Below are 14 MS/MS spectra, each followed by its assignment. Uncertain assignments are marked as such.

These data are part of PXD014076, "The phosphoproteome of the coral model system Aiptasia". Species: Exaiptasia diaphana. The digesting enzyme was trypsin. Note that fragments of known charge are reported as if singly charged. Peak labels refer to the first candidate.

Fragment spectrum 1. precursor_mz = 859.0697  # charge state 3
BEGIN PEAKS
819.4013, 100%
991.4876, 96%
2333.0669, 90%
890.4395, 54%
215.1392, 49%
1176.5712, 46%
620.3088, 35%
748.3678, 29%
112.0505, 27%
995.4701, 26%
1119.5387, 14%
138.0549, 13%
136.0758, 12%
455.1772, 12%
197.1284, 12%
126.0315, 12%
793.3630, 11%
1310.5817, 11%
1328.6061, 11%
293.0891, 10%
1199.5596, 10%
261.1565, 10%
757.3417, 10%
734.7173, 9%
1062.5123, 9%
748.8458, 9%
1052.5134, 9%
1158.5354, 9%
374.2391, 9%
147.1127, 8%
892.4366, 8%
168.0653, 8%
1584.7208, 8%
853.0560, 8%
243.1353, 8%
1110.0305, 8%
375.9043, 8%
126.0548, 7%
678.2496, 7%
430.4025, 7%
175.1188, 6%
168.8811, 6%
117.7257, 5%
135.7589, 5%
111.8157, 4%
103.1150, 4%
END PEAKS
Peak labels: [(147.11, "y1"), (261.16, "y2"), (374.24, "y3"), (620.31, "y5"), (748.37, "y6"), (819.40, "y7"), (890.44, "y8"), (991.49, "y9"), (1062.51, "y10"), (1119.54, "y11"), (1176.57, "y12"), (995.47, "y19(2+)"), (2333.07, "y22"), (243.14, "b2"), (1199.56, "b10"), (1328.61, "b11"), (757.34, "b14(2+)"), (1584.72, "b15"), (455.18, "b4-H2O"), (1310.58, "b11-H2O"), (215.14, "a2"), (853.06, "prec-H2O(3+)")]
Top candidate: ELDDLNDRLDEAGGATAAQMDLNK
Certainty: confident
Share of listed intensity explained: 75%
Cleavages seen: 15 of 23
Cleavage: one end was not made by the enzyme
Stretches of unproven order: E1-L2, D3-L5, N6-D10, M20-D21

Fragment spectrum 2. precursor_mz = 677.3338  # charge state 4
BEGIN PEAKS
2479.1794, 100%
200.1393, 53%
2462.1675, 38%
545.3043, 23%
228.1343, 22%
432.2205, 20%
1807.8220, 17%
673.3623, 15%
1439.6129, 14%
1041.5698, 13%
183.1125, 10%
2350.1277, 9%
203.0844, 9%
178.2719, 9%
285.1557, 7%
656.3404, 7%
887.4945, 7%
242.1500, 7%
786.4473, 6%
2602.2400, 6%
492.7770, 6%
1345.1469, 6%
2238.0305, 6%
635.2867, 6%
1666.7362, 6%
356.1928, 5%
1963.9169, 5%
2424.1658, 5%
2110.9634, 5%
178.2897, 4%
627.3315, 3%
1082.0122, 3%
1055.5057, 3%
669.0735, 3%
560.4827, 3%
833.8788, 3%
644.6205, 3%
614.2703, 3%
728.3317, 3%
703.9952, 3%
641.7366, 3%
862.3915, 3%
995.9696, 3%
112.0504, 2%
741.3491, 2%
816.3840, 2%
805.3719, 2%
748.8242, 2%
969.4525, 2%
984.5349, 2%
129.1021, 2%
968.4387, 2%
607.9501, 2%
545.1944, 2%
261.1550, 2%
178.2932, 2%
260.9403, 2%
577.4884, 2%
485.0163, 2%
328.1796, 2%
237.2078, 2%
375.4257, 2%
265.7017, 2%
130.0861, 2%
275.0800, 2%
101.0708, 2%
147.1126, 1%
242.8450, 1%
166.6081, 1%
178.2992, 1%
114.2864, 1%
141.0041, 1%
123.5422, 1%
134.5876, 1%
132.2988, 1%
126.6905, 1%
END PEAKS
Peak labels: [(147.11, "y1"), (261.16, "y2"), (432.22, "y4"), (545.30, "y5"), (673.36, "y6"), (786.45, "y7"), (887.49, "y8"), (492.78, "y9(2+)"), (1041.57, "y10"), (1055.51, "y19(2+)"), (704.00, "y19(3+)"), (2238.03, "y20"), (2479.18, "y23"), (228.13, "b2"), (285.16, "b3"), (356.19, "b4"), (129.10, "y1-H2O"), (130.09, "y1-NH3"), (656.34, "y6-NH3"), (2462.17, "y23-NH3"), (200.14, "a2"), (242.15, "int. LQ"), (101.07, "imm Q")]
Top candidate: NLGALQFTNDDKVPNGPTLQIGNNK with a calcium ion in place of two protons (+37.947 Da); the site is not settled
Certainty: fairly confident

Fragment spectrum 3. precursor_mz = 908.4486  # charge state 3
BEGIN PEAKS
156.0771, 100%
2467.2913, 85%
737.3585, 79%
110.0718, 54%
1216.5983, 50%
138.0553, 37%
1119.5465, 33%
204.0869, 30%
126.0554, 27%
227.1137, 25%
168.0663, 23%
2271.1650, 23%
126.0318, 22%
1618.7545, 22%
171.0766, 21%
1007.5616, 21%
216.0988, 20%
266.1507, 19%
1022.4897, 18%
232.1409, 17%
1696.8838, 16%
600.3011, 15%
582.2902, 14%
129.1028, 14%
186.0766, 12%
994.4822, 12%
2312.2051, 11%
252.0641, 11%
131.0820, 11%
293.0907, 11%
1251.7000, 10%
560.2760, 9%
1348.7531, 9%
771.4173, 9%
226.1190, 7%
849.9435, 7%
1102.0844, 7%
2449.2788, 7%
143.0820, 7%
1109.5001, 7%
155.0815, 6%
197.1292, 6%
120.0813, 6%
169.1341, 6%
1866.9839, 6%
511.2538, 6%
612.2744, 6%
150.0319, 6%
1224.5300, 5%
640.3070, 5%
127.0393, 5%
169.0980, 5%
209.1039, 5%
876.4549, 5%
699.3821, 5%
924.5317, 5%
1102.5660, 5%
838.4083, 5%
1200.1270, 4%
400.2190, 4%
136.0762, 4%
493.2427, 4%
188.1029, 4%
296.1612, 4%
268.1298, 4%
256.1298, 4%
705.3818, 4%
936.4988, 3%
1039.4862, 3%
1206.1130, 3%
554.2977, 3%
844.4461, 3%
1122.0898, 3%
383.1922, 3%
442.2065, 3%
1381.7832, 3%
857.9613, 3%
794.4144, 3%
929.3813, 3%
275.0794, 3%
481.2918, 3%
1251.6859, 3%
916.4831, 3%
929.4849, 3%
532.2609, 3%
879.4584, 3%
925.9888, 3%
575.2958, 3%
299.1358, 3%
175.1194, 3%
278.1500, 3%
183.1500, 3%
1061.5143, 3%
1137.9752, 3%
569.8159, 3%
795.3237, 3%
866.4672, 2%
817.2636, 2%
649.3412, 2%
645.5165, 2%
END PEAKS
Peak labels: [(175.12, "y1"), (705.38, "y7"), (879.46, "y9"), (994.48, "y10"), (1109.50, "y11"), (1224.53, "y12"), (1618.75, "y16"), (216.10, "b2"), (699.38, "b6"), (924.53, "b8"), (1007.56, "b9-H3PO4"), (188.10, "a2")]
Top candidate: SQVLDRPKT[+79.9663]PPSIDN[+0.9840]DSSSLSGVSR
Certainty: tentative

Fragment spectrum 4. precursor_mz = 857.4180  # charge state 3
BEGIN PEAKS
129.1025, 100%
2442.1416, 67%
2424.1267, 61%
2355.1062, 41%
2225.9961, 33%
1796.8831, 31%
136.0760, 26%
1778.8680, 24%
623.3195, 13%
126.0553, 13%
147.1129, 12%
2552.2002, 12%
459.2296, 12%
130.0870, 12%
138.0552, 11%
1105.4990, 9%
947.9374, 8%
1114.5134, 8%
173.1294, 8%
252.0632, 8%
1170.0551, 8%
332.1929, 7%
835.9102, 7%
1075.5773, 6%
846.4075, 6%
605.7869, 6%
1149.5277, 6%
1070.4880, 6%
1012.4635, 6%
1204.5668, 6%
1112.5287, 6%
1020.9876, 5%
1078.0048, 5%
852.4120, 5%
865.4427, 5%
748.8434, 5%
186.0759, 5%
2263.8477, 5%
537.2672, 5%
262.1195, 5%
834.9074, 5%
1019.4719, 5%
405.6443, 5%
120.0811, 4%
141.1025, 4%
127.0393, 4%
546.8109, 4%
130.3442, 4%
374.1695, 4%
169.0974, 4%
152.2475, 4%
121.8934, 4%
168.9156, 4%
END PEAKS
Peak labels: none
Top candidate: unidentified

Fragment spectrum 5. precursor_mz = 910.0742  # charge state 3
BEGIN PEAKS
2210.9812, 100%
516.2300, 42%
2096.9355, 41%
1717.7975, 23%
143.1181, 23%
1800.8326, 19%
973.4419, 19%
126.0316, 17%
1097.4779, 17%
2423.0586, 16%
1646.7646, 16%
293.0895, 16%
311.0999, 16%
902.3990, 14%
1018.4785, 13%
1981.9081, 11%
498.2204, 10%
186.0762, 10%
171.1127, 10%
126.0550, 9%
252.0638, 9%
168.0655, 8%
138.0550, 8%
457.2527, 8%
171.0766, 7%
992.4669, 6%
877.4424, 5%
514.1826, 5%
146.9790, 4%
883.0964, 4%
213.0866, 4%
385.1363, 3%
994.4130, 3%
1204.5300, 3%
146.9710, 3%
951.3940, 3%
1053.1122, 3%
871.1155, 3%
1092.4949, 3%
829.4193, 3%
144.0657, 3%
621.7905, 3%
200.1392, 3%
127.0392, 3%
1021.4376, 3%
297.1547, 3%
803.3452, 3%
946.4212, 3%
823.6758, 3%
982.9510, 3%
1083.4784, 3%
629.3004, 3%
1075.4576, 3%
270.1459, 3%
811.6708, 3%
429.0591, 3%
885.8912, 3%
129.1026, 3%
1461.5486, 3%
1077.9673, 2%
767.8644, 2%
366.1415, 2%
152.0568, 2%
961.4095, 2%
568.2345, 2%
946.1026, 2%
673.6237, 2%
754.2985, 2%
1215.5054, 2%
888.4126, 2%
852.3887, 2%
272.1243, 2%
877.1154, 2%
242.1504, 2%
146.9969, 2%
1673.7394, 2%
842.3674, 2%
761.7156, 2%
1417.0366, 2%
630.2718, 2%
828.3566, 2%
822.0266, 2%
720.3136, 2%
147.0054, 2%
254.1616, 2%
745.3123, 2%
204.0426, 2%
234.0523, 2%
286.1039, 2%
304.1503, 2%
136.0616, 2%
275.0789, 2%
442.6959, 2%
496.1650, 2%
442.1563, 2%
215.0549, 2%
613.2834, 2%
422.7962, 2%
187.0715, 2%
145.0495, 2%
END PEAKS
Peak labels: none
Top candidate: unidentified

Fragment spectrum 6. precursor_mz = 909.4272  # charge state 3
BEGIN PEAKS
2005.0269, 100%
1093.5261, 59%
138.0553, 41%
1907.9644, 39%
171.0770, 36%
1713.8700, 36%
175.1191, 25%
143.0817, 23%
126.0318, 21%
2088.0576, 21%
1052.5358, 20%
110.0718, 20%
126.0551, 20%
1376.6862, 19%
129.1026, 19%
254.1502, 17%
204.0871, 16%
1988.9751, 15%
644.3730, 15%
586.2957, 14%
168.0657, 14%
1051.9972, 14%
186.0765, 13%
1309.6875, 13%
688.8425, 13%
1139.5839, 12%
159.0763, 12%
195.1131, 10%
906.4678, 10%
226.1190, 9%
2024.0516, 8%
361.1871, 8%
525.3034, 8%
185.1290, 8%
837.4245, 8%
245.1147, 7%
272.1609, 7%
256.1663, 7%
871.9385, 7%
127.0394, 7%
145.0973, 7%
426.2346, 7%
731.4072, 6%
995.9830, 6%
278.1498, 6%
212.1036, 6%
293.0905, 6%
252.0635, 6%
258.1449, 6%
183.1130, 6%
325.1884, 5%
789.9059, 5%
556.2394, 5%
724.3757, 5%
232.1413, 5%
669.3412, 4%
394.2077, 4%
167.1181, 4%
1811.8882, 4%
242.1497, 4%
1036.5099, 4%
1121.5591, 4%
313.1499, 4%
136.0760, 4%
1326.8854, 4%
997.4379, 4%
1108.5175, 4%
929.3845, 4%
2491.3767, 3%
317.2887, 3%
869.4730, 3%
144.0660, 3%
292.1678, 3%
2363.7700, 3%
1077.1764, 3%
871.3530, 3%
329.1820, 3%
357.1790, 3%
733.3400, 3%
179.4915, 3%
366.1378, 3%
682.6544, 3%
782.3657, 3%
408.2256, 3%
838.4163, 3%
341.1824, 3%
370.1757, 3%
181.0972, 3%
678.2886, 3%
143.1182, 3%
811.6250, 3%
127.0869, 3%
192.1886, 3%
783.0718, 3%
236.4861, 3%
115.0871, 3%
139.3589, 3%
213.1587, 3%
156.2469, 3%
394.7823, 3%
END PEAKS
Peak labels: [(175.12, "y1"), (232.14, "y2"), (644.37, "y6"), (731.41, "y7"), (1139.58, "y11"), (1309.69, "y13"), (1052.00, "y20(2+)"), (185.13, "b2"), (272.16, "b3"), (1713.87, "y17-H3PO4"), (1907.96, "y19-H3PO4"), (2005.03, "y20-H3PO4"), (1093.53, "y21-H3PO4(2+)"), (167.12, "b2-H2O"), (254.15, "b3-H2O"), (325.19, "b4-H2O"), (525.30, "b6-H3PO4"), (159.08, "int. AS"), (195.11, "int. PP"), (258.14, "int. SAV"), (292.17, "int. PPP"), (329.18, "int. ASAV"), (110.07, "imm H")]
Top candidate: IASAVT[+79.9663]PPPS[+79.9663]PTHGISPSHSPTLTGR via the M+1 peak
Certainty: tentative
Next best: IASAVT[+79.9663]PPPSPT[+79.9663]HGISPSHSPTLTGR via the M+1 peak [tentative]
The site of the modification is ambiguous.

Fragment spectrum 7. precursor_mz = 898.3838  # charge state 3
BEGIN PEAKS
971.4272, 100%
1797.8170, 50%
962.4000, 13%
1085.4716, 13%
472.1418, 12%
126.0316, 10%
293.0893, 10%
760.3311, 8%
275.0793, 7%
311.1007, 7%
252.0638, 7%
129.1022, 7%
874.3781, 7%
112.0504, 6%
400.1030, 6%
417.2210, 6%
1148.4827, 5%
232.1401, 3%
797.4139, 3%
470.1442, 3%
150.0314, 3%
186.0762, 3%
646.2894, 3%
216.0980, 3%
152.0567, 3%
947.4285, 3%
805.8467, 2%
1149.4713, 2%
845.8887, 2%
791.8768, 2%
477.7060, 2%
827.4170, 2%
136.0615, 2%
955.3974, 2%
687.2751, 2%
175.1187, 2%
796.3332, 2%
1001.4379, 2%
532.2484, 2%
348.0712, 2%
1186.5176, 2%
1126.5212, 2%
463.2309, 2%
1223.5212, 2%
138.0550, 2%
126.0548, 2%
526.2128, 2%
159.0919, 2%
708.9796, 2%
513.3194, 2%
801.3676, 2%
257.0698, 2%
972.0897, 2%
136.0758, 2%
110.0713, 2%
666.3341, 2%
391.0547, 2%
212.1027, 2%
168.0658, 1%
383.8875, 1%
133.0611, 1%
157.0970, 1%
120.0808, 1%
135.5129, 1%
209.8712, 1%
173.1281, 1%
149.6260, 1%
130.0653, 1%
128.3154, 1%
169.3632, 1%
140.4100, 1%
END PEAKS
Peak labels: [(175.12, "y1"), (232.14, "y2"), (417.22, "y4"), (532.25, "y5"), (646.29, "y6"), (760.33, "y7"), (874.38, "y8"), (971.43, "y9"), (1085.47, "y10"), (1186.52, "y11"), (687.28, "b6"), (962.40, "b8"), (1148.48, "b9"), (477.71, "y9-NH3(2+)"), (796.33, "b14-NH3(2+)"), (212.10, "int. NP"), (216.10, "int. NT"), (110.07, "imm H"), (120.08, "imm F"), (136.08, "imm Y"), (159.09, "imm W")]
Top candidate: N[+0.9840]GDYVHFQWTGSNTNPNNNDGQGR
Certainty: fairly confident
Share of listed intensity explained: 48%
Cleavages seen: 13 of 23
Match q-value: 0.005
Stretches of unproven order: N1-H6, F7-Q8, T10-N13, G21-Q22

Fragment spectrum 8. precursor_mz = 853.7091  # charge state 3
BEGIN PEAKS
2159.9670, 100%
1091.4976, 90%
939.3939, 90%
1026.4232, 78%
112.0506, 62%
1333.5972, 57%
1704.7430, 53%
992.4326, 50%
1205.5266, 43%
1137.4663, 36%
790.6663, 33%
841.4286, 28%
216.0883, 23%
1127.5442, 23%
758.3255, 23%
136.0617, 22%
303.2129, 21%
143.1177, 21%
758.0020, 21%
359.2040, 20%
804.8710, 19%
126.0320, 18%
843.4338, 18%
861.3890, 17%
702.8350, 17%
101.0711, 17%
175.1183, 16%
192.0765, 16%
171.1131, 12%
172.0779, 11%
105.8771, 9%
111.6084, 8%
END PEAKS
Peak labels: [(175.12, "y1"), (359.20, "y3"), (939.39, "y8"), (1026.42, "y9"), (861.39, "b7"), (992.43, "b8"), (1091.50, "b9"), (1333.60, "b11"), (1137.47, "y10-NH3"), (1127.54, "y11-H3PO4"), (101.07, "imm Q")]
Top candidate: TVFHFNDMVNQAQSPTNTS[+79.9663]PSR via the M+1 peak
Certainty: leaning
Next best: TVFHFNDMVNQAQSPTNT[+79.9663]SPSR via the M+1 peak [doubtful]; TVFHFNDMVNQAQSPT[+79.9663]NTSPSR via the M+1 peak [doubtful]
The site of the modification is ambiguous.

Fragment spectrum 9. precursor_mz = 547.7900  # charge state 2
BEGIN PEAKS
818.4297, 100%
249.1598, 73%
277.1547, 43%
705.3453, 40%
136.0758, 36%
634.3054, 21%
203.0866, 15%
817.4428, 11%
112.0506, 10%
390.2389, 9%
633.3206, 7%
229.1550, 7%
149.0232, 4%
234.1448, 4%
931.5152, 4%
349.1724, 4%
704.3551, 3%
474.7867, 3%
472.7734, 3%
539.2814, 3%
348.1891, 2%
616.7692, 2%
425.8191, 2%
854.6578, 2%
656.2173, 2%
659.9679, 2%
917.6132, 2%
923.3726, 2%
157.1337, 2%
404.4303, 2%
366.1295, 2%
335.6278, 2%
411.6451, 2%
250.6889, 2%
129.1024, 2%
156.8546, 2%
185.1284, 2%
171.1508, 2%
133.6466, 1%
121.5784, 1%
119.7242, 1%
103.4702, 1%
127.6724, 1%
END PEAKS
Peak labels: [(234.14, "y2"), (348.19, "y3"), (705.35, "y6"), (818.43, "y7"), (931.52, "y8"), (277.15, "b2"), (390.24, "b3"), (129.10, "y1-H2O"), (249.16, "a2"), (539.28, "prec-NH3(2+)"), (136.08, "imm Y")]
Top candidate: YLLELN[+0.9840]NSK
Certainty: tentative
Next best: YLLELNN[+0.9840]SK [tentative]
The site of the modification is ambiguous.

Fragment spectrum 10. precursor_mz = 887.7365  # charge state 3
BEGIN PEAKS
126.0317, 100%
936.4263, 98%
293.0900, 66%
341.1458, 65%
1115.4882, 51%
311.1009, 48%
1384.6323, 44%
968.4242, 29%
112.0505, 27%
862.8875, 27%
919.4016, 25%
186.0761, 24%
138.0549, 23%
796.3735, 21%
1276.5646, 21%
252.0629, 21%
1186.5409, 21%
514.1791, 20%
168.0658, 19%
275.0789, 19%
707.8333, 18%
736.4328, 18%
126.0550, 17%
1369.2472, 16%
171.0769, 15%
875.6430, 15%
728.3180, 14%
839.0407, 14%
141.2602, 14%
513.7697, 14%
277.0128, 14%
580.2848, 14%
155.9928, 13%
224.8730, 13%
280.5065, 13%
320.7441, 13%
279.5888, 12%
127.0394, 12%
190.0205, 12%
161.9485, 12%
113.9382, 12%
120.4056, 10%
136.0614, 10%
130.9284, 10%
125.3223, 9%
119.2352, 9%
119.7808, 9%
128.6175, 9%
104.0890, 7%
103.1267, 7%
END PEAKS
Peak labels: [(796.37, "y7"), (968.42, "y9"), (1115.49, "y10"), (1186.54, "y11"), (1384.63, "y13"), (862.89, "y16(2+)"), (580.28, "b5"), (936.43, "b8"), (1276.56, "b11"), (919.40, "b8-NH3"), (341.15, "int. PQD")]
Top candidate: NHNTINNQPQDPTAFGDNFAAM[+15.9949]AR via the M+1 peak
Certainty: fairly confident
Share of listed intensity explained: 36%
Cleavages seen: 7 of 23
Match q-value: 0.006
Stretches of unproven order: N1-I5, N6-Q8, P9-D11, P12-T13, G16-D17, N18-R24

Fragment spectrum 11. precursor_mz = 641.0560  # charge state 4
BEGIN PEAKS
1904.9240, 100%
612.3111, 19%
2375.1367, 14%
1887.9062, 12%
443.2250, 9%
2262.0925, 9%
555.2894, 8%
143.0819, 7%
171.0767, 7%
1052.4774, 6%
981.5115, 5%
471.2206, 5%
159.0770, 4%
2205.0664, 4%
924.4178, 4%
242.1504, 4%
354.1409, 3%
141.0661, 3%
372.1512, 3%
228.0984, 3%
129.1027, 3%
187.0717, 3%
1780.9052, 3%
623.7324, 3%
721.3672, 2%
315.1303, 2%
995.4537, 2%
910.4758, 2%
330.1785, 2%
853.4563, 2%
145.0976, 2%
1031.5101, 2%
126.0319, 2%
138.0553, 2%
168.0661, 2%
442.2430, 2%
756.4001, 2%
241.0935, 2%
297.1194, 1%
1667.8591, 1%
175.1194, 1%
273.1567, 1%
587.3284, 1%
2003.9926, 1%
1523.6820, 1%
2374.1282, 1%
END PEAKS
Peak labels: [(175.12, "y1"), (442.24, "y4"), (555.29, "y5"), (612.31, "y6"), (853.46, "y8"), (910.48, "y9"), (981.51, "y10"), (1904.92, "y19"), (2003.99, "y20"), (2205.07, "y23"), (2262.09, "y24"), (2375.14, "y25"), (187.07, "b2"), (1887.91, "y19-NH3"), (995.45, "b22-NH3(2+)"), (159.08, "a2"), (143.08, "int. P[+15.9949]G-CO"), (171.08, "int. P[+15.9949]G"), (228.10, "int. P[+15.9949]GG"), (242.15, "int. P[+15.9949]K"), (297.12, "int. QGE-H2O"), (315.13, "int. QGE"), (372.15, "int. P[+15.9949]GGSG"), (471.22, "int. P[+15.9949]GGSGV")]
Top candidate: GEP[+15.9949]GGSGVP[+15.9949]GERGPQGEAGP[+15.9949]KGP[+15.9949]P[+15.9949]GPR
Certainty: doubtful

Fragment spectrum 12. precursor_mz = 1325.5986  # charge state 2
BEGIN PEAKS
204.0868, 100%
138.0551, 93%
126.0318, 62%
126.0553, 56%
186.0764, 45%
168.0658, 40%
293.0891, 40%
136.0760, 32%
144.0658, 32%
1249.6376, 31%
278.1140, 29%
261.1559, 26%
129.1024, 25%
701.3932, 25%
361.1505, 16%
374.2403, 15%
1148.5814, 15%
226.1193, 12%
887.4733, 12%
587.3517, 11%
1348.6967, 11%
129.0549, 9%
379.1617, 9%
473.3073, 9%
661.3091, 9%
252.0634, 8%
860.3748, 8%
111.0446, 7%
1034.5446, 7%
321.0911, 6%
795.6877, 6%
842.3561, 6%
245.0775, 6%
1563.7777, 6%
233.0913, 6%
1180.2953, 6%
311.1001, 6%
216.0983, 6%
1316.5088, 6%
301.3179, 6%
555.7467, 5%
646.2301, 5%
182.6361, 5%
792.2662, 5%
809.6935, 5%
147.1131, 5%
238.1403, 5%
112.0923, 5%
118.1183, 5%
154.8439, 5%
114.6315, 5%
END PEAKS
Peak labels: [(147.11, "y1"), (261.16, "y2"), (374.24, "y3"), (473.31, "y4"), (587.35, "y5"), (701.39, "y6"), (887.47, "y7"), (1034.54, "y8"), (1148.58, "y9"), (1249.64, "y10"), (1348.70, "y11"), (1563.78, "y13"), (278.11, "b2"), (379.16, "b3"), (129.10, "y1-H2O"), (361.15, "b3-H2O"), (792.27, "b7-NH3"), (136.08, "imm Y")]
Top candidate: YNTADEDNYSQVTNFWNNVLNK via the M+1 peak
Certainty: confident
Share of listed intensity explained: 32%
Cleavages seen: 14 of 21
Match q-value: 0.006
Stretches of unproven order: Y1-N2, A4-Y9, S10-Q11

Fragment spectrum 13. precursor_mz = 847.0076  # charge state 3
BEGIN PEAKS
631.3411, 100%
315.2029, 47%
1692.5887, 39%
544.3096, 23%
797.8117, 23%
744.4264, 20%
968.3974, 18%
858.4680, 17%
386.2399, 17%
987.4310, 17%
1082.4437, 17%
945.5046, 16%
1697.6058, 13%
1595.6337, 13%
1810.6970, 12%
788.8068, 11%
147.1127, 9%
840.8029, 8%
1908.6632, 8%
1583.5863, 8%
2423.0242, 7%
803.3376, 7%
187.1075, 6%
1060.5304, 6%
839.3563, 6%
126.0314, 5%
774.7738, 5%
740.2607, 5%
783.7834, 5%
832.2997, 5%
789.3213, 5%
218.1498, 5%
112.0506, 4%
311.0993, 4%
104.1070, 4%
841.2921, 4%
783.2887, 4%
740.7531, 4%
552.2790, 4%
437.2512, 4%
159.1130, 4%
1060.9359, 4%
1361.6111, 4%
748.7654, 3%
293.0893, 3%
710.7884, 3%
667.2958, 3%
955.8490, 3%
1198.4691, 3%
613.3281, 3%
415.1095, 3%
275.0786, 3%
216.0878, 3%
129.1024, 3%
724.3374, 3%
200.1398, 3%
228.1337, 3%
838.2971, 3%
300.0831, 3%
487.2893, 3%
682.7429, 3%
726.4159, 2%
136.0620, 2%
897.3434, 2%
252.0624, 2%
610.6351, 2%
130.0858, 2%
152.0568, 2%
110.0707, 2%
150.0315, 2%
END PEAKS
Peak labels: [(147.11, "y1"), (218.15, "y2"), (315.20, "y3"), (386.24, "y4"), (487.29, "y5"), (544.31, "y6"), (631.34, "y7"), (744.43, "y8"), (858.47, "y9"), (945.50, "y10"), (1060.53, "y11"), (187.11, "b2"), (437.25, "b4"), (552.28, "b5"), (724.34, "b7"), (839.36, "b8"), (968.40, "b9"), (1082.44, "b10"), (682.74, "b12(2+)"), (740.26, "b13(2+)"), (1908.66, "b17"), (129.10, "y1-H2O"), (130.09, "y1-NH3"), (200.14, "y2-H2O"), (613.33, "y7-H2O"), (726.42, "y8-H2O"), (748.77, "b14-H3PO4(2+)"), (1583.59, "b15-H3PO4"), (1697.61, "b16-H3PO4"), (1810.70, "b17-H3PO4"), (159.11, "a2"), (228.13, "int. NI"), (110.07, "imm H")]
Top candidate: SVIHDN[+0.9840]GDENDS[+79.9663]DDSNISGTAPAK
Certainty: fairly confident
Share of listed intensity explained: 64%
Cleavages seen: 19 of 23
Stretches of unproven order: S1-V2, I3-H4, N6-G7, D11-S12

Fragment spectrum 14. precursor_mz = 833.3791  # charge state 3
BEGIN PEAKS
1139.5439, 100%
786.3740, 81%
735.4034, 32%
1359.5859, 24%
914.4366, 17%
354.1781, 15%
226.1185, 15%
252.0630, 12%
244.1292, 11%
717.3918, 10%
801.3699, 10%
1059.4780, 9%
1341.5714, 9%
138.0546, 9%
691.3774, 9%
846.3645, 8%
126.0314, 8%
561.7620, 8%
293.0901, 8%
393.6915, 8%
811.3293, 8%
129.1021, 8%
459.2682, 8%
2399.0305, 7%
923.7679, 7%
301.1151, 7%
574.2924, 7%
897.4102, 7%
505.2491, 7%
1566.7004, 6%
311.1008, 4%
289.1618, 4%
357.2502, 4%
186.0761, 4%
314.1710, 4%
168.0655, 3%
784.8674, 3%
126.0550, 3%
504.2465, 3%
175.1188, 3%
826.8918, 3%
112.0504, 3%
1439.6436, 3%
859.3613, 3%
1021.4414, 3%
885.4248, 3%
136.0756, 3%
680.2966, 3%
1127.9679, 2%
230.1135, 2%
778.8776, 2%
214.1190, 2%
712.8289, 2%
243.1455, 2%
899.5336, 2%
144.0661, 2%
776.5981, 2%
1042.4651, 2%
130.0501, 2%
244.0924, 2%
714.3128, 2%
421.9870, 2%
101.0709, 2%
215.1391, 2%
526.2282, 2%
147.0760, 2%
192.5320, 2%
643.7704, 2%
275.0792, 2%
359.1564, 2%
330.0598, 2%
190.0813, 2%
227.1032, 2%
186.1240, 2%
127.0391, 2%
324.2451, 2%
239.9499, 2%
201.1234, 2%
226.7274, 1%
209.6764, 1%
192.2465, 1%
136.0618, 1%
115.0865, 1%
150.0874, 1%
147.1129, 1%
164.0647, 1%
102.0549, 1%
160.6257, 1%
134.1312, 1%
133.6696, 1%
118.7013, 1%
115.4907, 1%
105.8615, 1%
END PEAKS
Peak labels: [(175.12, "y1"), (289.16, "y2"), (459.27, "y4"), (574.29, "y5"), (786.37, "y7"), (393.69, "y7(2+)"), (914.44, "y8"), (1139.54, "y10"), (1439.64, "y13"), (826.89, "y15(2+)"), (846.36, "b7"), (1059.48, "b9"), (1359.59, "b12"), (680.30, "b12(2+)"), (897.41, "y8-NH3"), (561.76, "y10-NH3(2+)"), (1341.57, "b12-H2O"), (102.05, "a1"), (186.12, "int. NV-CO"), (214.12, "int. NV"), (226.12, "int. QP"), (301.12, "int. N[+0.9840]GQ"), (354.18, "int. QPQ"), (101.07, "imm Q")]
Top candidate: EKEDMNVNVN[+0.9840]GQPQQPDDGINR
Certainty: leaning
Next best: EKEDMNVNVNGQ[+0.9840]PQQPDDGINR [doubtful]
The site of the modification is ambiguous.